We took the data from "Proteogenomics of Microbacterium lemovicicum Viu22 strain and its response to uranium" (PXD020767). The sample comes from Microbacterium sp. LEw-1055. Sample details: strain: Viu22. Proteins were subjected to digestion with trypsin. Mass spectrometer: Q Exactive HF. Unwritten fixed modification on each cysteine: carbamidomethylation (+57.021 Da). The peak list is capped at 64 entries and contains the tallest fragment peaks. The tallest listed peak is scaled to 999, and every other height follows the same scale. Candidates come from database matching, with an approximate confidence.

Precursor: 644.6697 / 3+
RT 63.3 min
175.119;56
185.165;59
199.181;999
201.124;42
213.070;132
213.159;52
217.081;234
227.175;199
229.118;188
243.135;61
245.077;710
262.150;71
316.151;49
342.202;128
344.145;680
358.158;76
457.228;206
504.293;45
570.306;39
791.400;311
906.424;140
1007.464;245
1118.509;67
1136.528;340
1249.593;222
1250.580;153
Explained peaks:
175.119,y1
262.150,y2
504.293,y4
791.400,y7
906.424,y8
1007.464,y9
1136.528,y10
1249.593,y11
227.175,b2
342.202,b3
570.306,b5
1118.509,y10-H2O
199.181,a2
185.165,int(VL-CO)
201.124,int(ID-CO)
213.159,int(VL)
217.081,int(TD)
229.118,int(ID)
243.135,int(IE)
245.077,int(DE)
344.145,int(DEV)
358.158,int(IDE)
457.228,int(IDEV)
Candidates, best first: {"IIDEVLIETDGTENKSR": "99%"}
Molecular formula: C81H138N22O32
Theoretical neutral mass: 1930.9848 Da
Error: +1.3 ppm
Bonds covered: 11 of 16
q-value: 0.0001
Measured neutral mass: 1930.987 Da
Stretches of unproven order: E4-V5, G11-E13, N14-K15